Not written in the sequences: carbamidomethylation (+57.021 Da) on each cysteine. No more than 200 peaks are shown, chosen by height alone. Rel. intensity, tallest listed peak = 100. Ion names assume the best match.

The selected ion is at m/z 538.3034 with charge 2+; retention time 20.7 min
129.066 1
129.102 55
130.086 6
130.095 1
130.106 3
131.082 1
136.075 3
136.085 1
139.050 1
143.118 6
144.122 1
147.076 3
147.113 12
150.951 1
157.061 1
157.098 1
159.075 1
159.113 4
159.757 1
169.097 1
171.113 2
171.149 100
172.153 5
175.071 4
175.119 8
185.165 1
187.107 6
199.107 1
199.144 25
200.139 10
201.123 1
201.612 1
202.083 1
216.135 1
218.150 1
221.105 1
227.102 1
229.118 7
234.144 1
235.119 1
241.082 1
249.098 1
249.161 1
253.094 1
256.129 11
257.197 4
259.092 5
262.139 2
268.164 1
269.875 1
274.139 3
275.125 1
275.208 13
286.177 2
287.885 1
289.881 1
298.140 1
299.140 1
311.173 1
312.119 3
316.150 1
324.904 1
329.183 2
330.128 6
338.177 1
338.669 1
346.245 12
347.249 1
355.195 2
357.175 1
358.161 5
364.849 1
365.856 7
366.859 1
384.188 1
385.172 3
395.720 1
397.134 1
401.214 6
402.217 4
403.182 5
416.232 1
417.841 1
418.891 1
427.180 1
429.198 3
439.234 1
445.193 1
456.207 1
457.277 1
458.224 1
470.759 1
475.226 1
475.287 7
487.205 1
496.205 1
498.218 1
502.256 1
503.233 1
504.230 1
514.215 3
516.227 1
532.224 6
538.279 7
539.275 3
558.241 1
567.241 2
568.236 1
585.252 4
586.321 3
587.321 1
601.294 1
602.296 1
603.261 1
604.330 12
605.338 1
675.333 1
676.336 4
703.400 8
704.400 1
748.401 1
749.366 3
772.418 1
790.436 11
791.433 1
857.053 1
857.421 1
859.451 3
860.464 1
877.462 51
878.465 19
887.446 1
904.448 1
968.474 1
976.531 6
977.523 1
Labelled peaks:
129.10 → y1-H2O
130.09 → y1-NH3
130.11 → y1-H2O M+1
147.08 → int(SS-CO)
147.11 → y1
157.06 → int(SS-H2O)
159.11 → int(VS-CO)
169.10 → int(VS-H2O)
171.15 → a2
172.15 → a2 M+1
175.07 → int(SS)
187.11 → int(VS)
199.14 → b2
200.14 → int(AK)
201.12 → int(VE-CO)
229.12 → int(VE)
241.08 → int(EE-H2O)
256.13 → int(VSS-H2O)
257.20 → y2-H2O
259.09 → int(EE)
268.16 → b3-H2O
274.14 → int(VSS)
275.21 → y2
286.18 → b3
298.14 → int(SVE-H2O)
311.17 → int(EAK-H2O)
312.12 → int(EEA-H2O)
316.15 → int(SVE)
329.18 → int(EAK)
330.13 → int(EEA)
346.25 → y3
347.25 → y3 M+1
355.20 → b4-H2O
358.16 → int(VEE)
395.72 → y7++
403.18 → int(SSVE)
429.20 → int(VEEA)
439.23 → y8++
445.19 → int(SVEE)
457.28 → y4-H2O
458.22 → int(EEAK)
475.29 → y4
586.32 → y5-H2O
587.32 → y5-H2O M+1
604.33 → y5
605.34 → y5 M+1
703.40 → y6
704.40 → y6 M+1
772.42 → y7-H2O
790.44 → y7
791.43 → y7 M+1
859.45 → y8-H2O
877.46 → y8
878.47 → y8 M+1
976.53 → y9
Potential peptides:
1. VVSSVEEAKK, confident
Intensity explained: 78%; Backbone bonds with an ion: 9 of 9; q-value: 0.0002; Protein match: Phosphohexose mutase family protein (TDE_1998, Q73L67); Protein positions: 559-568; Species: Treponema denticola; Neutral mass: 1074.592 Da; Residues the ladder does not order: none

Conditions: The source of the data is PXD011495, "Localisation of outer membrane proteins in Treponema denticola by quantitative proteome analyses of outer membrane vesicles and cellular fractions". Organism: Treponema denticola ATCC 35405. Conditions of this sample: strain: ATCC 35405. The proteins underwent trypsin digestion. Mass spectrometer used: Q Exactive.